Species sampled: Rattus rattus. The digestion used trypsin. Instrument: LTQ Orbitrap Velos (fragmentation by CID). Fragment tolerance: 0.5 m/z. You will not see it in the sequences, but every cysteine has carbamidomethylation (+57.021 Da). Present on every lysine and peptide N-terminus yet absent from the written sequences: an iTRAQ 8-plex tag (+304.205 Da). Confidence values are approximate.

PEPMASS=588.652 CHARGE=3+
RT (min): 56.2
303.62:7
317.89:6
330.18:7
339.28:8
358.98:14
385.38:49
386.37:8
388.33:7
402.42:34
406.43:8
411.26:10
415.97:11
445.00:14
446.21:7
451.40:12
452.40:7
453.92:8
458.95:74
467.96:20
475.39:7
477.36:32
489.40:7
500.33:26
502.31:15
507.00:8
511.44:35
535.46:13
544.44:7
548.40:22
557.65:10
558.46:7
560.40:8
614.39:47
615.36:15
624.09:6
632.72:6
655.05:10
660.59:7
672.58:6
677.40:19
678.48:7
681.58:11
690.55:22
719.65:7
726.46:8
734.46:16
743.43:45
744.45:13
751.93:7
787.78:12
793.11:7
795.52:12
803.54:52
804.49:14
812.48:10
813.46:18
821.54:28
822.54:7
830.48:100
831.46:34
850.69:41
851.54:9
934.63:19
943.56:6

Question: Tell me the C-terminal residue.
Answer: Arginine (R)

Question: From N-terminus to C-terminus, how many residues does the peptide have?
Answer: 14 residues long.

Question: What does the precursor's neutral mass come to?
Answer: 1762.934 Da, from (m/z − 1.00728) × 3.

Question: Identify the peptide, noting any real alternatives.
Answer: {"TAVTGSLSENDPLR": "99%"}

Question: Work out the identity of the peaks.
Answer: 385.38 y3, 386.37 y3 13C, 406.43 b1, 415.97 y7(2+), 458.95 b7-H2O(2+), 467.96 b7(2+), 477.36 b2, 500.33 y4, 502.31 b8-H2O(2+), 511.44 b8(2+), 535.46 y10-H2O(2+), 544.44 y10(2+), 548.40 a3, 614.39 y5, 615.36 y5 13C, 677.40 b4, 678.48 b4 13C, 681.58 b11-H2O(2+), 690.55 b11(2+), 734.46 b5, 743.43 y6, 744.45 y6 13C, 795.52 b13(2+), 803.54 b6-H2O, 804.49 b6-H2O 13C, 812.48 y7-H2O, 813.46 y7-NH3, 821.54 b6, 822.54 b6 13C, 830.48 y7, 831.46 y7 13C, 934.63 b7, 943.56 y8

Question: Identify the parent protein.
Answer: Neuroguidin (Ngdn, A0ABK0LL94, Rattus norvegicus), residues 178 to 191.

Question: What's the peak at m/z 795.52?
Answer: m/z 795.52 is assigned as b13(2+), that is, the first 13 residues (TAVTGSLSENDPL), charge 2+.

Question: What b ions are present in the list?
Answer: b1, b2, b4, b5, b6, b7, b8, b11 and b13.

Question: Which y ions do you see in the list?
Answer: y3, y4, y5, y6, y7, y8 and y10.